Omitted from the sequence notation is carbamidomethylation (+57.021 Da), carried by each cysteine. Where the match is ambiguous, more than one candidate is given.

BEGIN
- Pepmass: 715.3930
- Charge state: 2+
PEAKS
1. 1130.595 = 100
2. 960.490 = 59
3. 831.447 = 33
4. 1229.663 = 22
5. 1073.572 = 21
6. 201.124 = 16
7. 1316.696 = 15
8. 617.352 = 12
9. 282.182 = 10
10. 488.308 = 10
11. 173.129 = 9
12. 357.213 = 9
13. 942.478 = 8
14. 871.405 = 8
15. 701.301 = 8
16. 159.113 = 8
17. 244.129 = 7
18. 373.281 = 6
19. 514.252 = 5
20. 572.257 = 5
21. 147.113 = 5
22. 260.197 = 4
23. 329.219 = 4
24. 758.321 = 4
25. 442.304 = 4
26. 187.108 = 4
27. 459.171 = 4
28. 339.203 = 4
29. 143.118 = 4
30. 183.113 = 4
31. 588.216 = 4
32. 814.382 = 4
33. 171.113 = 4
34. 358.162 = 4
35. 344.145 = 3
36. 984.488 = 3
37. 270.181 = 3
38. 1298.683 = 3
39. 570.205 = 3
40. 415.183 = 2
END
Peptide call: LSVGLEDVEDLIK
Confidence: 99%
Calculated monoisotopic mass: 1428.7712 Da
Error: +0.2 ppm
Cleavages seen: 11 of 12
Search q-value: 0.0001
Organism: Trichoplusia ni
Order not shown by the fragments: D7-V8
Ion assignments: 1130.60 y10, 960.49 y8, 831.45 y7, 1229.66 y11, 1073.57 y9, 201.12 b2, 1316.70 y12, 617.35 y5, 282.18 b3-H2O, 488.31 y4, 173.13 a2, 357.21 b4, 942.48 b9, 159.11 internal SV-CO, 244.13 internal SVG, 373.28 y3, 147.11 y1, 260.20 y2, 329.22 a4, 187.11 internal SV, 459.17 internal DVED, 339.20 b4-H2O, 143.12 internal GL-CO, 183.11 b2-H2O, 171.11 internal GL, 358.16 internal LED, 344.15 internal EDV, 270.18 internal VGL, 1298.68 y12-H2O, 415.18 internal GLED

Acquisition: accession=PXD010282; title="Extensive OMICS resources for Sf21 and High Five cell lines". The study covers Spodoptera frugiperda and Trichoplusia ni. Sample details: strain: High Five; material: cells; extract: tryptic peptides, high pH reversed-phase prefractionated; method: MaxQuant Andromeda peak list, HCD FTMS. Proteolytic enzyme: trypsin. The software merged each recognised isotope cluster into one peak at charge 1.